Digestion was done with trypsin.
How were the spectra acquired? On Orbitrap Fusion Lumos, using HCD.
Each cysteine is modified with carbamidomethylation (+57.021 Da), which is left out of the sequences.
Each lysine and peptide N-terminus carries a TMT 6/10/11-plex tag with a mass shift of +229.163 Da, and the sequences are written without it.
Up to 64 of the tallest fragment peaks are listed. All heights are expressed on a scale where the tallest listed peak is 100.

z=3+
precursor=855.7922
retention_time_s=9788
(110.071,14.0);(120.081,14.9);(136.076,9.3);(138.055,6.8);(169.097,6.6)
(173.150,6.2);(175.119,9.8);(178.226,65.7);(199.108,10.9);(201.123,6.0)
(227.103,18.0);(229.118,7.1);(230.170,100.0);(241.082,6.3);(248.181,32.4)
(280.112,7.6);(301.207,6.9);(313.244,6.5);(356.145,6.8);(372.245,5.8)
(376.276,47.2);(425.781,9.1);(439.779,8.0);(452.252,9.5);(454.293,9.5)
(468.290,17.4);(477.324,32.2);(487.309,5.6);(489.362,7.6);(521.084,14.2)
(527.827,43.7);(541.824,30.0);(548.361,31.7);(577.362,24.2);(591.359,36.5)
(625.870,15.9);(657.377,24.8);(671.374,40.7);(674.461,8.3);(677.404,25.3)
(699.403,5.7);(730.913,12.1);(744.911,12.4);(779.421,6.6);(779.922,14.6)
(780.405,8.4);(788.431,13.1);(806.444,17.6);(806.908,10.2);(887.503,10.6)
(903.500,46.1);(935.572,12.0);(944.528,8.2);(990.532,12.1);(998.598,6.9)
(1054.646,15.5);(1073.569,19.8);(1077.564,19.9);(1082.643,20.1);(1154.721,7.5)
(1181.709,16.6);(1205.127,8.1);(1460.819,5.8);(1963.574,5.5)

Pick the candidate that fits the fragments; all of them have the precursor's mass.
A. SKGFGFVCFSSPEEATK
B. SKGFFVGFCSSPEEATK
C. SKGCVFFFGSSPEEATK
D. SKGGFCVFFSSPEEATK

A, that is, SKGFGFVCFSSPEEATK. Ion types: b and y; matched: 20 for A, 15 for B, 12 for C and 15 for D.

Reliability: very high
Peak assignments:
| m/z | ion |
|---|---|
| 376.276 | y1 |
| 477.324 | y2 |
| 548.361 | y3 |
| 677.404 | y4 |
| 806.444 | y5 |
| 903.500 | y6 |
| 452.252 | y6^2+ |
| 990.532 | y7 |
| 1077.564 | y8 |
| 674.461 | b2 |
| 439.779 | b4^2+ |
| 935.572 | b5 |
| 468.290 | b5^2+ |
| 1082.643 | b6 |
| 541.824 | b6^2+ |
| 1181.709 | b7 |
| 591.359 | b7^2+ |
| 671.374 | b8^2+ |
| 744.911 | b9^2+ |
| 788.431 | b10^2+ |
| 779.421 | b10-H2O^2+ |
| 1054.646 | a6 |
| 199.108 | internal PE-CO |
| 227.103 | internal PE |
| 356.145 | internal PEE |
| 120.081 | immonium F |
| 230.170 | intact tag |